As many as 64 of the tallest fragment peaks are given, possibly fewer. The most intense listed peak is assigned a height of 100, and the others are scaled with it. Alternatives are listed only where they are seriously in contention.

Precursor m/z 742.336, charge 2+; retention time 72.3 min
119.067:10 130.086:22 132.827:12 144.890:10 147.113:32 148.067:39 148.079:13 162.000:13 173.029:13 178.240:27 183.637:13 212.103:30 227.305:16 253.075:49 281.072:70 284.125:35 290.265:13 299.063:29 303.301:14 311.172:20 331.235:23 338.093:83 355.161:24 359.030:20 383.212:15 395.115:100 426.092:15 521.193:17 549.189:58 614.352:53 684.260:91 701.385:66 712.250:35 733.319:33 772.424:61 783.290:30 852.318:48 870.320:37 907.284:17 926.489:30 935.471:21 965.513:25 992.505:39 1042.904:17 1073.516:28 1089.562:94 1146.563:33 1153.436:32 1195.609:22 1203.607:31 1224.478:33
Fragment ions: 395.115 (b4), 1089.562 (y11), 684.260 (a7), 338.093 (b3), 281.072 (b2), 701.385 (y7), 772.424 (y8), 549.189 (b6), 614.352 (y6), 253.075 (a2), 852.318 (b9-H2O), 992.505 (y10), 870.320 (b9), 712.250 (b7), 284.125 (PAD internal), 1224.478 (b13), 147.113 (y1), 1153.436 (b12), 1203.607 (y13), 212.103 (GGP internal), 783.290 (b8), 355.161 (PADA internal), 331.235 (y3), 130.086 (y1-NH3), 521.193 (a6)
Proposed peptides:
1. C[Pyro-carbamidomethyl]HGGPGYASPADAIK [0.75]
Measured neutral mass: 1482.657 Da

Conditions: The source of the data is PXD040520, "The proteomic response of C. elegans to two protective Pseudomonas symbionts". organism=Caenorhabditis elegans. Sample conditions: material: whole body; genotype: wild type; treatment: Escherichia coli OP50 (control); time: 12 h post L4 (young adult); medium: peptone-free medium plates. Proteolysis was carried out with trypsin. Note that the data were acquired on Orbitrap Fusion Lumos with HCD fragmentation.